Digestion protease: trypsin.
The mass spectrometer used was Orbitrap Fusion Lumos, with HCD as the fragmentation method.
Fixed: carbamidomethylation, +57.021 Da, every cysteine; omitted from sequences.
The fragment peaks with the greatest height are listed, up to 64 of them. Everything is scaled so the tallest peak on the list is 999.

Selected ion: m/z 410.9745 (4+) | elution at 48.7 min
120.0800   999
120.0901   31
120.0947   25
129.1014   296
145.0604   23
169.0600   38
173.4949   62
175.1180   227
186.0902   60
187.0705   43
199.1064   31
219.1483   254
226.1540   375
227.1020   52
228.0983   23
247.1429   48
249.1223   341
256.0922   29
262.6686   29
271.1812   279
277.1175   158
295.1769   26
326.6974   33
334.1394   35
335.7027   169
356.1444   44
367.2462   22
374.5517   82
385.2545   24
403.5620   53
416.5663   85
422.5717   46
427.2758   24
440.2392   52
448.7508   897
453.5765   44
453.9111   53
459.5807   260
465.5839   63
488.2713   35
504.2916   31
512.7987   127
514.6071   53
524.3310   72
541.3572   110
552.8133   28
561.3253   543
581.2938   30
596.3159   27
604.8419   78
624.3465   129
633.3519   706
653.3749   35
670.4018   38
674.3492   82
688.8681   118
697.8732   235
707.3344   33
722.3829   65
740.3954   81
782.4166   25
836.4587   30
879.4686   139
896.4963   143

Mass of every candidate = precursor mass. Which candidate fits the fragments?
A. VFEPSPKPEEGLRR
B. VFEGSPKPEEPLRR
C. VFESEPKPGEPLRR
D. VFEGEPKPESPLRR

B, VFEGSPKPEEPLRR. Match counts for b and y ions: 7 for A, 18 for B, 11 for C and 11 for D.

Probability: 99%
Peak identities:
| m/z | ion |
|---|---|
| 120.0800 | immonium F |
| 145.0604 | internal GS |
| 169.0600 | internal EG-H2O |
| 175.1180 | y1 |
| 187.0705 | internal EG |
| 199.1064 | internal PE-CO |
| 219.1483 | a2 |
| 226.1540 | internal PK |
| 227.1020 | internal PE |
| 247.1429 | b2 |
| 249.1223 | internal FE-CO |
| 262.6686 | y4-NH3(2+) |
| 271.1812 | y4(2+) |
| 277.1175 | internal FE |
| 326.6974 | y5-H2O(2+) |
| 334.1394 | internal FEG |
| 335.7027 | y5(2+) |
| 356.1444 | internal PEE |
| 367.2462 | internal PLR |
| 374.5517 | y9(3+) |
| 403.5620 | y10(3+) |
| 422.5717 | y11(3+) |
| 427.2758 | y3-NH3 |
| 440.2392 | y7-NH3(2+) |
| 448.7508 | y7(2+) |
| 465.5839 | y12(3+) |
| 512.7987 | y8(2+) |
| 514.6071 | y13(3+) |
| 524.3310 | y4-NH3 |
| 541.3572 | y4 |
| 552.8133 | y9-NH3(2+) |
| 561.3253 | y9(2+) |
| 581.2938 | internal PKPEE |
| 604.8419 | y10(2+) |
| 624.3465 | y11-H2O(2+) |
| 633.3519 | y11(2+) |
| 653.3749 | y5-NH3 |
| 670.4018 | y5 |
| 688.8681 | y12-H2O(2+) |
| 697.8732 | y12(2+) |
| 722.3829 | internal PEEPLR |
| 782.4166 | y6-NH3 |
| 879.4686 | y7-NH3 |
| 896.4963 | y7 |